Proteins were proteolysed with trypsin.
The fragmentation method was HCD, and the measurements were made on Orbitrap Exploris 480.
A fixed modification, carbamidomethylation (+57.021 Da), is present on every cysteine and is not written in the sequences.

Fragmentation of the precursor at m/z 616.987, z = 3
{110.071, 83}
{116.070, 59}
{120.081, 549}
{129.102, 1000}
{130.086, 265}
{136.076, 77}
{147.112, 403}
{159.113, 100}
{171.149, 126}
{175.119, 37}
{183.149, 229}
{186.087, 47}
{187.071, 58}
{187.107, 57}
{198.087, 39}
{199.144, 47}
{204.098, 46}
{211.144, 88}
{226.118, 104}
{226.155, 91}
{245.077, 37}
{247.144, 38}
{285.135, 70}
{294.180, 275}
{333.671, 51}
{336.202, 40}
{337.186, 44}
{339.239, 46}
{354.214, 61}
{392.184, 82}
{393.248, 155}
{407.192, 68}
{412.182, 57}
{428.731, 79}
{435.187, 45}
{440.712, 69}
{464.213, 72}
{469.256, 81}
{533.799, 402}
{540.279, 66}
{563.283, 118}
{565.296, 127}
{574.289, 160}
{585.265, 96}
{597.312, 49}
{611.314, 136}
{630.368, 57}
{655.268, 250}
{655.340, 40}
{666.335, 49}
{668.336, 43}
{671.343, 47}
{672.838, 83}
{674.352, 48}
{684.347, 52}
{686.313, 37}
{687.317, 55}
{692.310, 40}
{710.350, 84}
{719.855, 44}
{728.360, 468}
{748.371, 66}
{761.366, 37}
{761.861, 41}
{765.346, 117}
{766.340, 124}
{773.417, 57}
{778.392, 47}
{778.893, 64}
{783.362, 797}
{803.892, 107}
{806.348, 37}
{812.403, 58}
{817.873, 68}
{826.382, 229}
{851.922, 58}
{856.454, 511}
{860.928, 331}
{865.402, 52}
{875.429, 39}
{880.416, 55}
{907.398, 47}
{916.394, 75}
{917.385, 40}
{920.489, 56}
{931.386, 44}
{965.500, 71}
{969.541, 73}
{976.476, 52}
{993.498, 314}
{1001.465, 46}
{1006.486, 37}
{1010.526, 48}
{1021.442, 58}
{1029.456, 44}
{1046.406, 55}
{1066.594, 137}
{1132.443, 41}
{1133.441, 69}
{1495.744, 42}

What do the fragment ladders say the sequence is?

Charge 3+ and m/z 616.987 put the neutral mass of the precursor at 1847.939 Da.

Beginning at water plus a proton (19.018), read the y ions from the C-terminus:
y1 147.112: +128.094 = K
y2 294.180: +147.068 = F
y3 393.248: +99.068 = V
y5 565.296: +172.048 = perhaps D + G (order unknown)
y6 728.360: +163.064 = Y
y7 856.454: +128.094 = K
y8 969.541: +113.087 = L/I
y9 1066.594: +97.053 = P
y? 1495.744: +429.150 = a gap that this step does not resolve
Gap from the last y ion to MH+: 353.20 = a gap that this step does not resolve

Beginning at a proton (1.007), read the b ions from the N-terminus:
b2 226.155: +225.148 = perhaps K + P (order unknown)
b3 354.214: +128.059 = Q
b? 540.279: +186.065 = perhaps W, or A + D, or E + G (order unknown)
b? 668.336: +128.057 = Q
b? 783.362: +115.026 = D
b? 880.416: +97.054 = P
b? 993.498: +113.082 = L/I

From these steps alone: [gap 225.148]Q[gap 186.065]QDPLKY[gap 172.048]VFK. Leu and Ile weigh the same, so both are written L.

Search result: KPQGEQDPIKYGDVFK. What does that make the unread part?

225.148 = KP (calculated 225.148)
186.065 = GE (calculated 186.064)
172.048 = GD (calculated 172.048)
The whole peptide comes to 1847.942 Da, against 1847.939 measured.

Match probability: 99%
Ion assignments: immonium F = 120.081; y_1-H2O = 129.102; y_1-NH3 = 130.086; immonium Y = 136.076; y_1 = 147.112; int PI-CO = 183.149; int QG = 186.087; int GE = 187.071; int PI = 211.144; int PQ = 226.118; b_2 = 226.155; int VF = 247.144; y_2 = 294.180; b_3-H2O = 336.202; b_3-NH3 = 337.186; int PIK = 339.239; b_3 = 354.214; b_7^2+ = 392.184; y_3 = 393.248; int PQGE = 412.182; y_7^2+ = 428.731; int YGDV = 435.187; b_8^2+ = 440.712; int KYGD = 464.213; y_9^2+ = 533.799; b_5 = 540.279; y_5 = 565.296; y_15^3+ = 574.289; precursor-NH3^3+ = 611.314; int PQGEQD = 655.268; y_11^2+ = 655.340; b_6 = 668.336; b_12^2+ = 671.343; int PIKYGD = 674.352; y_6-H2O = 710.350; y_12^2+ = 719.855; y_6 = 728.360; y_13^2+ = 748.371; b_7-H2O = 765.346; b_7-NH3 = 766.340; b_14^2+ = 778.392; b_14^2+ M+1 = 778.893; b_7 = 783.362; y_14-NH3^2+ = 803.892; y_14^2+ = 812.403; b_15^2+ = 851.922; y_7 = 856.454; y_15^2+ = 860.928; b_8 = 880.416; a_9 = 965.500; y_8 = 969.541; b_9-NH3 = 976.476; b_9 = 993.498; y_9 = 1066.594; y_13 = 1495.744
Probable co-eluting peptide: HFLAQSFNTNEDTAEK/3 at m/z 617.95, with b_2 = 285.135; b_4 = 469.256; b_5 = 597.312; b_6 = 684.347; y_6 = 692.310; y_7 = 806.348; y_8 = 907.398; y_9 = 1021.442